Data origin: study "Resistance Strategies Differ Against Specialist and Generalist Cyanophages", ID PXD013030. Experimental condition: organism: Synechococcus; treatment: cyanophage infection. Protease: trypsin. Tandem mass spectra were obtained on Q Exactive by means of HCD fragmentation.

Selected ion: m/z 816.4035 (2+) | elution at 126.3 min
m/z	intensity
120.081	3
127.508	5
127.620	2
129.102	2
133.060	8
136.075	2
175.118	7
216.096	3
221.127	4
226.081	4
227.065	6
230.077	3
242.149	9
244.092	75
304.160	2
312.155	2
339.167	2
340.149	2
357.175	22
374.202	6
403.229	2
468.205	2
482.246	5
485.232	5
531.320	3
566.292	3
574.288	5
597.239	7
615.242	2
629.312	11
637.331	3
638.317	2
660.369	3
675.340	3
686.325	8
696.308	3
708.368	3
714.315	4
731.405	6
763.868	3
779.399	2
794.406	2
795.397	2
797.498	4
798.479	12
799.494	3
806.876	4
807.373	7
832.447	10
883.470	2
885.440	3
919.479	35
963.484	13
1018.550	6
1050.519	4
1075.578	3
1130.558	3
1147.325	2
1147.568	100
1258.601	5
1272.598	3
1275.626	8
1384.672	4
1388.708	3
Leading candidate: DQIQPSPSAAAYVER
Estimated probability: 0.99
Calculated mass: 1630.7951 Da
Mass error: -1.6 ppm
Bonds covered: 12 of 14
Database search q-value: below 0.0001
Observed mass: 1630.792 Da
Peak assignments: 1147.57 (y11), 244.09 (b2), 357.18 (b3), 963.48 (y9), 629.31 (y12-H2O++), 242.15 (int QI), 1275.63 (y12), 175.12 (y1), 227.07 (b2-NH3), 574.29 (y11++), 482.25 (y9++), 1258.60 (y12-NH3), 485.23 (b4), 1050.52 (y10), 226.08 (b2-H2O), 637.33 (y5), 708.37 (y6), 566.29 (y4), 216.10 (a2), 1388.71 (y13), 136.08 (immonium Y), 779.40 (y7), 468.21 (b4-NH3), 638.32 (y12++), 339.17 (b3-H2O), 340.15 (b3-NH3), 403.23 (y3), 304.16 (y2)